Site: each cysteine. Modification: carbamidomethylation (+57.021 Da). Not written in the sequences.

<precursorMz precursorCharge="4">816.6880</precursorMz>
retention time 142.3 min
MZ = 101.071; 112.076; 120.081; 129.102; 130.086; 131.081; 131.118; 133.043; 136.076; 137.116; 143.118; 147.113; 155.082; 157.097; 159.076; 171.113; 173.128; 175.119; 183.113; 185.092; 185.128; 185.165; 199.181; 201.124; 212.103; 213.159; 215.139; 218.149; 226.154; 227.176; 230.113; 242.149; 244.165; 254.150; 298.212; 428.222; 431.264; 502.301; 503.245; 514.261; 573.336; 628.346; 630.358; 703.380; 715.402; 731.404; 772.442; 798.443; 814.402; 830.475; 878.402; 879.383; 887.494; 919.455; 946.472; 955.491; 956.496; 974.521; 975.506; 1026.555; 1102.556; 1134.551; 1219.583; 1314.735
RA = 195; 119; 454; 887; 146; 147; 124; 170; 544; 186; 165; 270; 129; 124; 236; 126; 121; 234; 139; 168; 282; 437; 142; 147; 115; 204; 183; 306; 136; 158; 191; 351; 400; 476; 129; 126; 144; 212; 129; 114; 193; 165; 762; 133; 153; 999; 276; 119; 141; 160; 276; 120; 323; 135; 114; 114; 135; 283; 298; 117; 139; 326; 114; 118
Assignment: GTIQTGVDTTKIVLTGTKDTVCSGVTGAANVAK, high
Molecular formula: C137H239N39O50S
Monoisotopic mass: 3262.7079 Da
Protein match: Perilipin-4 (PLIN4, Q96Q06)
Assignments:
- imm Q, 101.071
- y1-H2O, 129.102
- y1-NH3, 130.086
- a2, 131.081
- imm C(cam), 133.043
- int(VA-CO), 143.118
- y1, 147.113
- int(GV), 157.097
- b2, 159.076
- int(VA), 171.113
- int(IV-CO), 185.165
- y2-NH3, 201.124
- int(QT-H2O), 212.103
- int(IV), 213.159
- int(TI), 215.139
- y2, 218.149
- int(QT), 230.113
- int(IQ), 242.149
- a3, 244.165
- b3-H2O, 254.150
- y4, 431.264
- y5, 502.301
- y6, 573.336
- y7, 630.358
- y8, 731.404
- y9, 830.475
- y10, 887.494
- y29+++, 955.491
- y11, 974.521
- y20++, 975.506
- b11, 1102.556
- y12, 1134.551
- b13, 1314.735

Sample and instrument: In terms of species, the sample is from Homo sapiens. Sample conditions: material: breast tumour tissue (FFPE) spiked with super-SILAC mix. Protease used: trypsin. Fragmentation type: HCD.